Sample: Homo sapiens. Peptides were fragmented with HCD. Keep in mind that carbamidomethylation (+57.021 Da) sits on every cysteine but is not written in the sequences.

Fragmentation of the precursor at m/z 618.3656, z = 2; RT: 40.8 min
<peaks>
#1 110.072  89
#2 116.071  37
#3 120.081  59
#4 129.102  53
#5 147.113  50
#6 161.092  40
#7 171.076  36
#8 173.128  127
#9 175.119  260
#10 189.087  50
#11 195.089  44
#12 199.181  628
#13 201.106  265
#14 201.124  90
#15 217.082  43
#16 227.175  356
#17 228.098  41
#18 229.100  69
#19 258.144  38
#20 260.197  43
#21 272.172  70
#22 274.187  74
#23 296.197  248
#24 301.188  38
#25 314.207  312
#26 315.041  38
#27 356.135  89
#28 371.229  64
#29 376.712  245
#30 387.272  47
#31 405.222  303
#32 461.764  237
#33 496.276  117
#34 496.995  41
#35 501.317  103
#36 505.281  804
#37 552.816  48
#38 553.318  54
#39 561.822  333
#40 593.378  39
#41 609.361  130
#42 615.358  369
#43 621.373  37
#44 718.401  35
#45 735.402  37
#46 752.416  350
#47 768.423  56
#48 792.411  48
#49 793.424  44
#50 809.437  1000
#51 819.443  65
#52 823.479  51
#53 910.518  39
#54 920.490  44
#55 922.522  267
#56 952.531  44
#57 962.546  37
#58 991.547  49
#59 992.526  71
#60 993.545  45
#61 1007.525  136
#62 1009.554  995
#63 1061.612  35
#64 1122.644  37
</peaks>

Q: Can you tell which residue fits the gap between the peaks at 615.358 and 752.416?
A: The observed gap, 137.058, agrees with the residue mass of histidine (H), 137.059.

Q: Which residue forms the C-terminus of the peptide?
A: Arginine, R.

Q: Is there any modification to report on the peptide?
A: None to report.

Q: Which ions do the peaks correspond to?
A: 175.119 [y1 +R]; 274.187 [y2 +V]; 387.272 [y3 +I]; 501.317 [y4 +N]; 615.358 [y5 +N]; 752.416 [y6 +H]; 376.712 [y6(2+)]; 809.437 [y7 +G]; 405.222 [y7(2+)]; 922.522 [y8 +L]; 461.764 [y8(2+)]; 1009.554 [y9 +S]; 505.281 [y9(2+)]; 1122.644 [y10 +L]; 561.822 [y10(2+)]; 227.175 [b2 +LL]; 314.207 [b3 +S]; 621.373 [b6 +LGH]; 962.546 [b9 +NNI]; 1061.612 [b10 +V]; 792.411 [y7-NH3]; 991.547 [y9-H2O]; 992.526 [y9-NH3]; 496.276 [y9-H2O(2+)]; 552.816 [y10-H2O(2+)]; 296.197 [b3-H2O]; 199.181 [a2]; 593.378 [a6]; 609.361 [precursor-H2O(2+)]; 173.128 [internal LS-CO]; 195.089 [internal GH]; 201.124 [internal LS]; 258.144 [internal SLG]; 371.229 [internal LSLG]; 110.072 [Imm-H]; 553.318 [y10-H2O(2+) isotope]

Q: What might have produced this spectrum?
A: LLSLGHNNIVR [confident, 99%]

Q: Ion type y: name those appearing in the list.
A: y1, y2, y3, y4, y5, y6, y7, y8, y9 and y10.